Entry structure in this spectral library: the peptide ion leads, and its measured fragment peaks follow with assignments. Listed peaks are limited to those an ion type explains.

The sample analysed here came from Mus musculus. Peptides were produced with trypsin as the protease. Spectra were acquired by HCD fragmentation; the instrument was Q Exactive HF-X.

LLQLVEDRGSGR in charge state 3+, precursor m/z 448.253
175.119 (rel. 362) (y_1)
199.181 (rel. 731) (a_2)
227.176 (rel. 168) (b_2)
266.651 (rel. 246) (y_5²⁺)
324.164 (rel. 188) (y_6²⁺)
376.195 (rel. 141) (y_4)
388.686 (rel. 139) (y_7²⁺)
438.220 (rel. 267) (y_8²⁺)
494.762 (rel. 583) (y_9²⁺)
549.786 (rel. 220) (y_10-H2O²⁺)
550.280 (rel. 537) (y_10-NH3²⁺)
558.791 (rel. 999) (y_10²⁺)
615.333 (rel. 378) (y_11²⁺)
630.293 (rel. 43) (y_6-NH3)
759.339 (rel. 99) (y_7-NH3)
858.412 (rel. 56) (y_8-NH3)
971.488 (rel. 22) (y_9-NH3)
Assignment confidence: firm